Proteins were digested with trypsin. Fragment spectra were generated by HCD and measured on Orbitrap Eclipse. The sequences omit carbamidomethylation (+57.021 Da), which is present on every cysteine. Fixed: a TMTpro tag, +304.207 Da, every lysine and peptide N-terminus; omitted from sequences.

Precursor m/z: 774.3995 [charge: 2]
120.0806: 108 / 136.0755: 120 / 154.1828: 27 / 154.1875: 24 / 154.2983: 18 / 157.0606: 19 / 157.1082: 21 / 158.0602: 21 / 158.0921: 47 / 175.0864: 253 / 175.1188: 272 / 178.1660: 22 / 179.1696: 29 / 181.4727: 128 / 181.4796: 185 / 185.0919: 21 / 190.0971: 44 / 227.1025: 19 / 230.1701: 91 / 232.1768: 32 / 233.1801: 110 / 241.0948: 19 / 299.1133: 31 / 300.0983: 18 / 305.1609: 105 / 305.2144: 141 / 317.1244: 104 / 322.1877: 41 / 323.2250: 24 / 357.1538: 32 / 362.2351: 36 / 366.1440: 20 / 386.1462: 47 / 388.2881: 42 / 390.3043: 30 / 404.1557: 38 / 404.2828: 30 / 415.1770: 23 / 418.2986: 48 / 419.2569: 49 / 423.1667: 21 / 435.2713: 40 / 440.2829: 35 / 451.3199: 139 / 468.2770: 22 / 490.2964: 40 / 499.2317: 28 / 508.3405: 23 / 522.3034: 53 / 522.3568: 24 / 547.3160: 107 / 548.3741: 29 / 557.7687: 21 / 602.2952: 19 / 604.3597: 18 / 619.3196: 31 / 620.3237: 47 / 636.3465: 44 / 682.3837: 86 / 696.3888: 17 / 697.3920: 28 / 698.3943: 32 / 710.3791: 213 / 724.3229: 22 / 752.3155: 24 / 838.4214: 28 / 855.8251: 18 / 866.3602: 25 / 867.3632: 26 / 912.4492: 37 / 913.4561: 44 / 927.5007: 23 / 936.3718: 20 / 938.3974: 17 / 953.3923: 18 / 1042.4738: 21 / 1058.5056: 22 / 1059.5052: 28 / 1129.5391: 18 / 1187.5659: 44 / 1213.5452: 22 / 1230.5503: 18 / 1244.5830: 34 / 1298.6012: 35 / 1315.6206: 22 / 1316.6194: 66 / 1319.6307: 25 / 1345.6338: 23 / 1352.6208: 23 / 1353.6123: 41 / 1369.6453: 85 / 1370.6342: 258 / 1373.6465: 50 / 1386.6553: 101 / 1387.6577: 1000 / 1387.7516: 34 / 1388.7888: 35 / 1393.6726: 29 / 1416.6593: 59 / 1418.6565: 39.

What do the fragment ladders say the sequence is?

For precursor m/z 774.3995 and charge 2+: neutral mass 1546.784 Da.

y ladder as read from the C-terminus, with water plus a proton (19.018) as the base:
y1 175.1188: +156.1010 = R
y2 322.1877: +147.0689 = F
y3 435.2713: +113.0836 = L/I
y4 522.3034: +87.0321 = S
y5 636.3465: +114.0431 = N
y(n) 838.4214: +202.0749 = possibly A + M, or D + S
y(n) 1058.5056: +220.0842 = possibly G + Y
y(n) 1129.5391: +71.0335 = A
Delta mass, final y ion to intact peptide (MH+): 418.25 = a gap consistent with N, or G + G, after taking off the terminal +304.21

b series from the N-terminal end, starting value H+ (1.007):
b1 362.2351: +361.2278 = G with the terminal +304.21
b2 419.2569: +57.0218 = G
b3 490.2964: +71.0395 = A
b4 547.3160: +57.0196 = G
b5 710.3791: +163.0631 = Y
b(n) 912.4492: +202.0701 = possibly A + M, or D + S

Putting the steps together: GGAGY[202.0701]NSLFR. This is not a full sequence. Each L may be isoleucine.

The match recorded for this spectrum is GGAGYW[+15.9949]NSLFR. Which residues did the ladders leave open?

202.0701 = W[+15.9949] (calculated 202.074)
The whole peptide comes to 1546.785 Da, against 1546.784 measured.

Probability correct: 90%
What each peak is: 120.0806 Imm-F; 136.0755 Imm-Y; 157.1082 y1-H2O; 158.0921 y1-NH3; 175.1188 y1; 305.1609 y2-NH3; 305.2144 cleaved tag; 322.1877 y2; 362.2351 b1; 386.1462 internal W[+15.9949]NS-H2O; 404.1557 internal W[+15.9949]NS; 419.2569 b2; 423.1667 internal GYW[+15.9949]; 435.2713 y3; 490.2964 b3; 522.3034 y4; 547.3160 b4; 619.3196 y5-NH3; 636.3465 y5; 682.3837 a5; 710.3791 b5; 838.4214 y6; 912.4492 b6; 1058.5056 y8; 1059.5052 y8 isotope; 1129.5391 y9